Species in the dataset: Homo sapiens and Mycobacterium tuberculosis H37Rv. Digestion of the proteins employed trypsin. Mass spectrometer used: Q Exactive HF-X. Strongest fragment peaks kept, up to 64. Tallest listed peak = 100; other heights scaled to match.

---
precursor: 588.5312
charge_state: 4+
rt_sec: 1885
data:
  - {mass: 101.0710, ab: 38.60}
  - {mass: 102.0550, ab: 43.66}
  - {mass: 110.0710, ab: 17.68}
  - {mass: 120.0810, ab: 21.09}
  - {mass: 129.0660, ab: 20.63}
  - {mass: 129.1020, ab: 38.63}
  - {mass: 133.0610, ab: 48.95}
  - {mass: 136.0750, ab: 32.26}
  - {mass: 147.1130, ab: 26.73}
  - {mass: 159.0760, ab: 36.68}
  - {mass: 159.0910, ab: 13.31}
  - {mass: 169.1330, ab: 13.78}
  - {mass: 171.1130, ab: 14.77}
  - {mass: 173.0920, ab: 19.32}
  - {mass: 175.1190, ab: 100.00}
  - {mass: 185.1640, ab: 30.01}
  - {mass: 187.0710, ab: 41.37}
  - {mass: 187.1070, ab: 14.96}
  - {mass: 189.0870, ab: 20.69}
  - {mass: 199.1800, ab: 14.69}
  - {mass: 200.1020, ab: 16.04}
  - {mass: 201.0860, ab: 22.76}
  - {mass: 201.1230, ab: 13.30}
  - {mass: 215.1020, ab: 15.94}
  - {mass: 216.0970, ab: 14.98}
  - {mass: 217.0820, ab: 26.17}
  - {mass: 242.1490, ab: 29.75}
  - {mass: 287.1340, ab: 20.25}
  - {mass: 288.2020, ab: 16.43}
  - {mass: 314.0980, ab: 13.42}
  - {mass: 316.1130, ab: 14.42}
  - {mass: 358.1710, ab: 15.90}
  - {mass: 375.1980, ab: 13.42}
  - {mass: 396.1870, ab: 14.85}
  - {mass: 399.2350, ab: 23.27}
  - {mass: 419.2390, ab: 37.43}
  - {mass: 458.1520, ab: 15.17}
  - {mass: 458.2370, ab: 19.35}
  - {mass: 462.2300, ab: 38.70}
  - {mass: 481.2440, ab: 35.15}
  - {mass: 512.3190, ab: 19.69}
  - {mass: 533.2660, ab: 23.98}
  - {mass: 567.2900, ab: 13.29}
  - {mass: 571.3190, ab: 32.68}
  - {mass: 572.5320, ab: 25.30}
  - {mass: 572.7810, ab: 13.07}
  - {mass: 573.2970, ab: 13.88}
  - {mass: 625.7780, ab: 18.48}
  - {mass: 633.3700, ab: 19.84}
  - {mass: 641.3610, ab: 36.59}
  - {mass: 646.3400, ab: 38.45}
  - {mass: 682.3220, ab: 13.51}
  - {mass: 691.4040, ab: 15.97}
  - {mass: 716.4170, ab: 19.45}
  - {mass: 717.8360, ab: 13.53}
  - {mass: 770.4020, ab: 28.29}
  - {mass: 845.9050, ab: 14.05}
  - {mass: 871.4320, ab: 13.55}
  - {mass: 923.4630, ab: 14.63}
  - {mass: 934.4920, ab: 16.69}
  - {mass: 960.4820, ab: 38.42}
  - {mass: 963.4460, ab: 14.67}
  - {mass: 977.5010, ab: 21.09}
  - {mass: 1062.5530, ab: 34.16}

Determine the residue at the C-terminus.
The residue is arginine (R).

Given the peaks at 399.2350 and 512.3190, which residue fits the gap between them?
The gap amounts to 113.0840; the matching residue is leucine or isoleucine (L/I) at residue mass 113.0841.

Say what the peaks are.
mz,ion
175.1190,y1
375.1980,y3
462.2300,y4
533.2660,y5
625.7780,y11^2
682.3220,y12^2
717.8360,y13^2
399.2350,b3
512.3190,b4
641.3610,b5
770.4020,b6
287.1340,y2-NH3
358.1710,y3-NH3
572.5320,p-CH4SO^4
316.1130,int DEA
102.0550,E immonium
572.7810,p-CH4SO^4 iso1

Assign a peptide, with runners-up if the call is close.
RLEIEEM[Oxidation]ALSKEEDEASAER
Reliability: very high, 99%
Could also be: none close

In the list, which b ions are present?
b3, b4, b5 and b6.